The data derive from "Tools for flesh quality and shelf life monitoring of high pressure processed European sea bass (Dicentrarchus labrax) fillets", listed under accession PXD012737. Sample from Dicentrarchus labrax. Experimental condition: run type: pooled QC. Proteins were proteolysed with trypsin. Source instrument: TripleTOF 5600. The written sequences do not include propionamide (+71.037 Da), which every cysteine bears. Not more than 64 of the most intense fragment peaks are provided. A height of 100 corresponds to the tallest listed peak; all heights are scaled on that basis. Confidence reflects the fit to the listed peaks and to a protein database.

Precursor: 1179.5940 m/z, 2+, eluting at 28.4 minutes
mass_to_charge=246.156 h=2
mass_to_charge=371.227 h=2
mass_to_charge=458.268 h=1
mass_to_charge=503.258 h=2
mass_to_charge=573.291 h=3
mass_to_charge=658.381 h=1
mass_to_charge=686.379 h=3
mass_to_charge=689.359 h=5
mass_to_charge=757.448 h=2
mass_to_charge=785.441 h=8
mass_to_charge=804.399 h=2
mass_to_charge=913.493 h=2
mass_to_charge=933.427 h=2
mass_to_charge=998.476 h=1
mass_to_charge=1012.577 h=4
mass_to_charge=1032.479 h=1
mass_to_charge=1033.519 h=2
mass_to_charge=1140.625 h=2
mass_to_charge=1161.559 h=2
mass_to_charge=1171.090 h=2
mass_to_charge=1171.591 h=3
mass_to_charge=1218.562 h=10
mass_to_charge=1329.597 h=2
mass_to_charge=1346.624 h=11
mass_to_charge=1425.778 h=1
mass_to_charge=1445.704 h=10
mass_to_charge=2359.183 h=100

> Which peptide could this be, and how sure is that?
{"KLESDLVQVQGEVEDSVQEAR": 0.99}

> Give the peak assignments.
246.156	y2
371.227	b3
458.268	b4
503.258	y4
573.291	b5
658.381	a6
686.379	b6
689.359	y6
757.448	a7
785.441	b7
804.399	y7
913.493	b8
933.427	y8
1012.577	b9
1032.479	y9
1140.625	b10
1161.559	y10
1171.090	precursor-NH3++
1171.591	precursor-NH3++ 13C
1218.562	y11
1329.597	y12-NH3
1346.624	y12
1425.778	b13
1445.704	y13

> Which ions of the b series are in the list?
b3, b4, b5, b6, b7, b8, b9, b10 and b13.